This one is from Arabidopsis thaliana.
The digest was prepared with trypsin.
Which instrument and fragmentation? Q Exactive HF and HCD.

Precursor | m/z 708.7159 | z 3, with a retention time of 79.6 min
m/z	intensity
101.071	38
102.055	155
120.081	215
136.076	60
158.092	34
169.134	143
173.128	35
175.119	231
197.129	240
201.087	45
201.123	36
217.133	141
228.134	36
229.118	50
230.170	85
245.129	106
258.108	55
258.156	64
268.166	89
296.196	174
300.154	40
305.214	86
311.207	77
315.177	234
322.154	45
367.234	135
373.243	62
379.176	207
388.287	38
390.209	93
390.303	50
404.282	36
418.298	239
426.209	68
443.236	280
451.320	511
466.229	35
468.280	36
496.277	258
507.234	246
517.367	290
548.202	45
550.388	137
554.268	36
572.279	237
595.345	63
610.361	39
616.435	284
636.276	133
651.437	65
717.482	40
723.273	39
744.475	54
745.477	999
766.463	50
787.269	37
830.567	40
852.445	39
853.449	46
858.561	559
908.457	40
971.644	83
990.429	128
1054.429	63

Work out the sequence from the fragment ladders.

The precursor appears at m/z 708.7159 with charge 3+; its neutral mass is 2123.126 Da.

y series (read from the C-terminus; start 19.018, water plus a proton):
y1 175.119: +156.101 = R
y2 322.154: +147.035 = M(+15.99)
y3 379.176: +57.022 = G
y4 507.234: +128.058 = Q
y5 636.276: +129.042 = E
y6 787.269: +150.993 = C(+47.98)
y ion 1054.429: +267.160 = residues left unassigned
From the last y ion to the whole peptide (MH+): 1069.70 = residues left unassigned

b ladder (N-terminus first), start = proton (1.007):
b1 418.298: +417.291 = L/I with the terminal +304.21
b2 517.367: +99.069 = V
b3 616.435: +99.068 = V
b4 745.477: +129.042 = E
b5 858.561: +113.084 = L/I
b6 971.644: +113.083 = L/I

Between the cleavages of b 971.644 and y 1054.429, by the precursor mass: 99.07 = V

Reading, N- to C-terminus: (+304.21)-LVVELLV<gap 267.160>C(+47.98)EQGM(+15.99)R (unresolved stretches are given as masses). Read L as L or I.

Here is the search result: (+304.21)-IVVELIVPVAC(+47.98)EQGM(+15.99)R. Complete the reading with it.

The gap of 267.160 is PVA, calculated 267.158.
The peptide's calculated mass is 2123.129 Da.

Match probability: 90%
Assigned peaks: y1+ = 175.119 | y2+ = 322.154 | y3+ = 379.176 | y4+ = 507.234 | y5+ = 636.276 | y6+ = 787.269 | y9+ = 1054.429 | b1+ = 418.298 | b2+ = 517.367 | b3+ = 616.435 | b4+ = 745.477 | b5+ = 858.561 | b6+ = 971.644 | y1-NH3+ = 158.092 | y2-CH4SO+ = 258.156 | y3-CH4SO+ = 315.177 | y4-CH4SO+ = 443.236 | y5-CH4SO+ = 572.279 | y6-CH4SO+ = 723.273 | y9-CH4SO+ = 990.429 | a1+ = 390.303 | a4+ = 717.482 | a5+ = 830.567 | VP-CO internal = 169.134 | VP internal = 197.129 | VE-CO internal = 201.123 | VE internal = 229.118 | EQ internal = 258.108 | PVA internal = 268.166 | VPV internal = 296.196 | VPVA internal = 367.234 | PVAC(+47.98)E internal = 548.202 | imm Q = 101.071 | imm E = 102.055 | cleaved tag = 305.214